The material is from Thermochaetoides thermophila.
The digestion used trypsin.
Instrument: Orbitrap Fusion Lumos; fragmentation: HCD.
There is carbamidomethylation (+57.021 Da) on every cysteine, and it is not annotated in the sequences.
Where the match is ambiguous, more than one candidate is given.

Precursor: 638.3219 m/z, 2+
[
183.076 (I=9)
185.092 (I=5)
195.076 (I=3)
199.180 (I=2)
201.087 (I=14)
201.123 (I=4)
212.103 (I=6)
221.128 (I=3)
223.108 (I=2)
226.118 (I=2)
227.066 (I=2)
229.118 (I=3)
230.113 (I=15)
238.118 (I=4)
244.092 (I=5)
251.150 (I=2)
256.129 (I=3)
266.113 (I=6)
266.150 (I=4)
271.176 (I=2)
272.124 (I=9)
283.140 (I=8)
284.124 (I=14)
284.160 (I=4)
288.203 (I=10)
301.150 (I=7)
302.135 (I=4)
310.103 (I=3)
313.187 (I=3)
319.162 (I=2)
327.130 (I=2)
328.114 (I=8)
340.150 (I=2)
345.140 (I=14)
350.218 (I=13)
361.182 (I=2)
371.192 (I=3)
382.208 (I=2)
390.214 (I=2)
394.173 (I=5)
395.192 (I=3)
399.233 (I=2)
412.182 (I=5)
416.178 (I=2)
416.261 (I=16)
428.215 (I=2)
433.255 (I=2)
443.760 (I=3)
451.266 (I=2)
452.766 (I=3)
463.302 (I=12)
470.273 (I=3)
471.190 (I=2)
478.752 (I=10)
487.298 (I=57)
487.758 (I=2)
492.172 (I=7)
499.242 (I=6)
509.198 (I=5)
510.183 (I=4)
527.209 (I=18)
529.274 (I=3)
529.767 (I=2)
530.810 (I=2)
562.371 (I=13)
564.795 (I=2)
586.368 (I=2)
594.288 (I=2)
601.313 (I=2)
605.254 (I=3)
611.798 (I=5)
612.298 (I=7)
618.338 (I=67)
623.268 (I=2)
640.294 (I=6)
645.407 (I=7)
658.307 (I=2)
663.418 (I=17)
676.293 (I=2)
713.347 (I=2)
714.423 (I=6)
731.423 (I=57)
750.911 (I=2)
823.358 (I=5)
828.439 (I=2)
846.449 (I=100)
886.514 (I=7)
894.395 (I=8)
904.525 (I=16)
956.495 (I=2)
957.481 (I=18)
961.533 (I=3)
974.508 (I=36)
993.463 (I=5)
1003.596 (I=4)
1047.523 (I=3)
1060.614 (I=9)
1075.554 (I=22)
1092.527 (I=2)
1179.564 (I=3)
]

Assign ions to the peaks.
288.203 [y2 +LR], 416.261 [y3 +Q], 487.298 [y4 +A], 618.338 [y5 +M], 731.423 [y6 +L], 846.449 [y7 +D], 974.508 [y8 +Q], 487.758 [y8(2+)], 1075.554 [y9 +T], 201.087 [b2 +EA], 302.135 [b3 +T], 658.307 [b6 +QDL], 271.176 [y2-NH3], 399.233 [y3-NH3], 470.273 [y4-NH3], 601.313 [y5-NH3], 828.439 [y7-H2O], 956.495 [y8-H2O], 957.481 [y8-NH3], 478.752 [y8-H2O(2+)], 529.274 [y9-H2O(2+)], 529.767 [y9-NH3(2+)], 564.795 [y10-H2O(2+)], 183.076 [b2-H2O], 284.124 [b3-H2O], 412.182 [b4-H2O], 527.209 [b5-H2O], 640.294 [b6-H2O], 201.123 [DL-CO internal], 212.103 [TQ-H2O internal], 229.118 [DL internal], 230.113 [TQ internal], 244.092 [QD internal], 283.140 [ATQ-H2O internal], 301.150 [ATQ internal], 313.187 [AQL internal], 327.130 [TQD-H2O internal], 345.140 [TQD internal], 416.178 [ATQD internal]

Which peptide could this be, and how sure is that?
EATQDLMAQLR - 0.99

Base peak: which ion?
m/z 846.449 is y7: the last 7 residues (DLMAQLR), charge 1+.

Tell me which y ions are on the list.
y2, y3, y4, y5, y6, y7, y8 and y9.

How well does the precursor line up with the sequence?
By calculation the m/z is 638.3217, which means an error of +0.3 ppm.

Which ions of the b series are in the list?
b2, b3 and b6.